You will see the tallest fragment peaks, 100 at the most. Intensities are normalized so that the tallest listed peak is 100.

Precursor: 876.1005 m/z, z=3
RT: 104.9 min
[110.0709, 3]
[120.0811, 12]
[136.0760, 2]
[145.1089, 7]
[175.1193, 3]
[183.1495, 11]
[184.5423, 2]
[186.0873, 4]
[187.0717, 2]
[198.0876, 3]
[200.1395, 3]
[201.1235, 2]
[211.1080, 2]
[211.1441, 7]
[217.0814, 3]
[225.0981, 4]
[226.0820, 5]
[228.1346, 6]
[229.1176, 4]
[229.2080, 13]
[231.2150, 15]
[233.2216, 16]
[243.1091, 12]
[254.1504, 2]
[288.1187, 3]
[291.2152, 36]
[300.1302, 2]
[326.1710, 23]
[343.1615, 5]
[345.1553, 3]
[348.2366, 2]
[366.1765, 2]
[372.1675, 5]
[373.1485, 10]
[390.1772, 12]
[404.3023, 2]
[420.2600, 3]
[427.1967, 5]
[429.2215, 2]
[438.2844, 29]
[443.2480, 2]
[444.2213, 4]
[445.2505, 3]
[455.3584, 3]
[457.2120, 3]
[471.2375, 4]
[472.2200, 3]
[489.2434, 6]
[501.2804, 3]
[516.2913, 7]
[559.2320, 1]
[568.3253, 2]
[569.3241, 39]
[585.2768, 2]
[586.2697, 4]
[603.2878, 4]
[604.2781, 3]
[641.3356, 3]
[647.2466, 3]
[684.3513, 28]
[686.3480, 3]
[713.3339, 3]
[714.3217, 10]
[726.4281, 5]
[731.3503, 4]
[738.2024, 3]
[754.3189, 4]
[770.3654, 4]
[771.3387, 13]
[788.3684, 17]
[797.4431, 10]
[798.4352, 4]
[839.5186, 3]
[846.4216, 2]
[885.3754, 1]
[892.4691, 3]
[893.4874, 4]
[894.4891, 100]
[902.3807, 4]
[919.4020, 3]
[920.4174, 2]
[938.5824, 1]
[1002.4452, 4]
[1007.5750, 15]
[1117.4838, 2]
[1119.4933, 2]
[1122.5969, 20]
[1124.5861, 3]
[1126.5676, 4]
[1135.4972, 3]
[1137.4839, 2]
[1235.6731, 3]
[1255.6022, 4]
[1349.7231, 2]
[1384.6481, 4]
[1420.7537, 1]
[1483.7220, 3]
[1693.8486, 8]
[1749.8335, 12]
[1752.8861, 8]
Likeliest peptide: QNFVNQGMTDAANLDLPLDMFK[iTRAQ4plex]
P(correct): 99%
Elemental formula: C112[13C]3H180N29[15N]O36S2 | Monoisotopic mass: 2625.2689 Da | Precursor error: +4.1 ppm | Taxon: Neisseria gonorrhoeae | Measured neutral mass: 2625.280 Da | Residues whose order the peaks leave open: Q1-N2, T9-D10
Ion assignments: imm. F 120.0811; whole tag 145.1089; LP-CO internal 183.1495; QG internal 186.0873; DA internal 187.0717; NL-CO internal 200.1395; LD-CO internal 201.1235; LP internal 211.1441; TD internal 217.0814; b2-H2O 225.0981; b2-NH3 226.0820; NL internal 228.1346; LD internal 229.1176; b2 243.1091; TDA internal 288.1187; y1 291.2152; NQG internal 300.1302; DLP internal 326.1710; NLD internal 343.1615; b3-H2O 372.1675; b3-NH3 373.1485; b3 390.1772; y2 438.2844; PLDM internal 457.2120; b4-H2O 471.2375; b4-NH3 472.2200; b4 489.2434; y3 569.3241; b5-H2O 585.2768; b5-NH3 586.2697; b5 603.2878; PLDMF internal 604.2781; y4 684.3513; b6-H2O 713.3339; b6-NH3 714.3217; b6 731.3503; b7-H2O 770.3654; b7-NH3 771.3387; b7 788.3684; y5 797.4431; y6 894.4891; b8-NH3 902.3807; b8 919.4020; b9-H2O 1002.4452; y7 1007.5750; b10-H2O 1117.4838; y8 1122.5969; b10 1135.4972; y9 1235.6731; y10 1349.7231; y11 1420.7537

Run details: Material from Neisseria gonorrhoeae was analysed. The study compares the whole-cell proteomes of three extended-spectrum cephalosporin-resistant Neisseria gonorrhoeae clinical isolates with the susceptible reference strain ATCC 49226 to explore resistance mechanisms. All four strains were labelled with iTRAQ 4plex, mixed, and fractionated by high-pH reversed-phase chromatography before low-pH nano-LC-MS/MS. Recorded for this sample: material: cells; medium: GC agar; time: 20 h growth; extract: whole-cell lysate, tryptic peptides; itraq channels: reference strain ATCC 49226 (114) and three cephalosporin-resistant clinical isolates (115, 116, 117). Cleaved with trypsin. The instrument in this experiment was Q Exactive.